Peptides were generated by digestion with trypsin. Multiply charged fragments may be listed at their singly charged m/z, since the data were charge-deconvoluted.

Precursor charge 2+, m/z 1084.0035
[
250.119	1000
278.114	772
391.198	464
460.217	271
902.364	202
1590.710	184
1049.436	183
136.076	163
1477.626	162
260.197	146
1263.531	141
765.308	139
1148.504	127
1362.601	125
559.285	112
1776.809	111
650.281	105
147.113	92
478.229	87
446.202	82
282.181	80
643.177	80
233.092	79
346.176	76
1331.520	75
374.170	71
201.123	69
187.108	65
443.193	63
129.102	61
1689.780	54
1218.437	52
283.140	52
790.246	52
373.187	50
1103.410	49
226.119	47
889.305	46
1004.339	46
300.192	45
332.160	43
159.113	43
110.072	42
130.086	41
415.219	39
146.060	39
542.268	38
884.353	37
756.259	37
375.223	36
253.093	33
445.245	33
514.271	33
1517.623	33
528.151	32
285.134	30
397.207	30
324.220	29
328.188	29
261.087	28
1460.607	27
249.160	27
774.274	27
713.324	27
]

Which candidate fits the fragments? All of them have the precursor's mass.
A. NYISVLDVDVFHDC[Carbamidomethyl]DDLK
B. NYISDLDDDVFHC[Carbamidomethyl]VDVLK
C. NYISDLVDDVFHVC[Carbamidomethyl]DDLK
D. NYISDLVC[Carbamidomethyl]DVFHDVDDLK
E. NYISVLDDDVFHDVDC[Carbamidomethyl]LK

A, that is, NYISVLDVDVFHDC[Carbamidomethyl]DDLK. Ion types: b and y; matched: 17 for A, 7 for B, 10 for C, 9 for D and 10 for E.

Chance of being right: 0.99
Ions assigned:
147.113 y1 +K
260.197 y2 +L
375.223 y3 +D
650.281 y5 +C[Carbamidomethyl]D
765.308 y6 +D
902.364 y7 +H
1049.436 y8 +F
1148.504 y9 +V
1263.531 y10 +D
1362.601 y11 +V
1477.626 y12 +D
1590.710 y13 +L
1689.780 y14 +V
1776.809 y15 +S
278.114 b2 +NY
391.198 b3 +I
478.229 b4 +S
129.102 y1-18
130.086 y1-17
884.353 y7-18
1460.607 y12-17
261.087 b2-17
373.187 b3-18
374.170 b3-17
460.217 b4-18
559.285 b5-18
250.119 a2
159.113 int(SV-28)
187.108 int(SV)
201.123 int(IS)
253.093 int(HD)
282.181 int(ISV-18)
285.134 int(FH)
300.192 int(ISV)
328.188 int(VLD)
415.219 int(SVLD)
528.151 int(HDC[Carbamidomethyl]D)
110.072 immonium H
136.076 immonium Y